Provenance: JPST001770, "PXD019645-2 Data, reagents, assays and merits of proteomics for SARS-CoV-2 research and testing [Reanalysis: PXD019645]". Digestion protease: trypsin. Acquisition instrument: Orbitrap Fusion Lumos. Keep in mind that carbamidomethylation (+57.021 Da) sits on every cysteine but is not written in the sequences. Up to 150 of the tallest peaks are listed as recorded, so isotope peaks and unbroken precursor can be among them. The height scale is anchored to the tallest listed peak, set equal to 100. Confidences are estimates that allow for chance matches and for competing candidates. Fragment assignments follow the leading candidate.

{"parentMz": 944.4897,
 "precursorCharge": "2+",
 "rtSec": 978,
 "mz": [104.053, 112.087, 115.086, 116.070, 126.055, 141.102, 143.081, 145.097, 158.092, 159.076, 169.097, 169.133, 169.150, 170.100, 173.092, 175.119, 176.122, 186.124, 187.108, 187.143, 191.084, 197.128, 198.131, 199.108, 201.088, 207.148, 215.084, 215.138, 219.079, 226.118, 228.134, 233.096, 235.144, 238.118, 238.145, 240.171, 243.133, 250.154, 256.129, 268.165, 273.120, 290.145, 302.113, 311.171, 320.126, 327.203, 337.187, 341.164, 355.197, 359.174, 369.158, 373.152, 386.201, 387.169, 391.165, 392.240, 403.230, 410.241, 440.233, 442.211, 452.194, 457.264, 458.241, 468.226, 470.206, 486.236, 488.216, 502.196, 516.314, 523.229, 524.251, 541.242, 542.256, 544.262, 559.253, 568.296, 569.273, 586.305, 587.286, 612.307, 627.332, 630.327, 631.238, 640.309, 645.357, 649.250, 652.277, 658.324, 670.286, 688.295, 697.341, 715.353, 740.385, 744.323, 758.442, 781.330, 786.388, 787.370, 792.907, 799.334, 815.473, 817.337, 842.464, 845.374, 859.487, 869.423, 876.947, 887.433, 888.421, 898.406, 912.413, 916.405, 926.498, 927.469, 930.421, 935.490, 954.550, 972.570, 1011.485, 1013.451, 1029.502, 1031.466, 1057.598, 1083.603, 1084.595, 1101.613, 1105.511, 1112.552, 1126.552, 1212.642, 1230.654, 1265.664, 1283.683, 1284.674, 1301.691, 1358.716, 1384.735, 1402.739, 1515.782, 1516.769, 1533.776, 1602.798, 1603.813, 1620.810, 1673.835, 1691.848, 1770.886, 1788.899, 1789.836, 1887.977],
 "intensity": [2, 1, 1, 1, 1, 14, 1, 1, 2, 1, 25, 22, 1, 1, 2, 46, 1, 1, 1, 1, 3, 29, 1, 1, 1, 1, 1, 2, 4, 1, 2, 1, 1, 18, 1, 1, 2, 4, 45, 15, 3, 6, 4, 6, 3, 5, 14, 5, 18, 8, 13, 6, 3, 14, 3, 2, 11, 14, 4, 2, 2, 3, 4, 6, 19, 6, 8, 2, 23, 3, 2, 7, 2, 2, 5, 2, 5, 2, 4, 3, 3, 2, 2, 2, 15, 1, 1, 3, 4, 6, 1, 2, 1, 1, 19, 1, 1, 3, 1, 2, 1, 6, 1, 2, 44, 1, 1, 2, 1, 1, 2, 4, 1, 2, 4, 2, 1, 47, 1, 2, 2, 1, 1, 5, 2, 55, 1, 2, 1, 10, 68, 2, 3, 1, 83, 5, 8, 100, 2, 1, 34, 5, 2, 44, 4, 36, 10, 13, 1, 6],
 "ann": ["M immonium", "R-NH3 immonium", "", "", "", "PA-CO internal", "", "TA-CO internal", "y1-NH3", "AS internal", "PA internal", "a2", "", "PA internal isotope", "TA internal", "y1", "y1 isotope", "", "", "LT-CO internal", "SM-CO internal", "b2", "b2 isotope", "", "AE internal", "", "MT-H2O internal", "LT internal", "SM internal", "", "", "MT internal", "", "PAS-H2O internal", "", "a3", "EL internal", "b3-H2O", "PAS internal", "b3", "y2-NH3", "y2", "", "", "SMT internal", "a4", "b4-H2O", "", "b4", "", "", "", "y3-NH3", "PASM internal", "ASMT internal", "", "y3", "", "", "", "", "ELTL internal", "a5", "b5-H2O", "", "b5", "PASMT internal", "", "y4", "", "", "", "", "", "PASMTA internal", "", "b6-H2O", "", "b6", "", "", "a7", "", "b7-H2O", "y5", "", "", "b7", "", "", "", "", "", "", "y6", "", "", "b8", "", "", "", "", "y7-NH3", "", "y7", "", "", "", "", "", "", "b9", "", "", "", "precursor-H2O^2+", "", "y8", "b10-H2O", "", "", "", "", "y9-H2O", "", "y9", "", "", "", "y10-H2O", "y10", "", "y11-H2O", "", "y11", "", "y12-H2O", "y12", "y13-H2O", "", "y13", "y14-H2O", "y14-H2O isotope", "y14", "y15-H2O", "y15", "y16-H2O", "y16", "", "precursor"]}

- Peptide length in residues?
  It has 17 residues.

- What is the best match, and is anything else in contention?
  VPASMTAEELTLEILDR (prob. 99%)

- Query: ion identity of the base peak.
  The peak at m/z 1402.739 comes from y12, that is, the last 12 residues (TAEELTLEILDR), charge 1+.

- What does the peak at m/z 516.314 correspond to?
  m/z 516.314 is due to y4, that is, the last 4 residues (ILDR), charge 1+.

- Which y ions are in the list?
  y1, y2, y3, y4, y5, y6, y7, y8, y9, y10, y11, y12, y13, y14, y15 and y16.

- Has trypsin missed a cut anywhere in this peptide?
  Zero.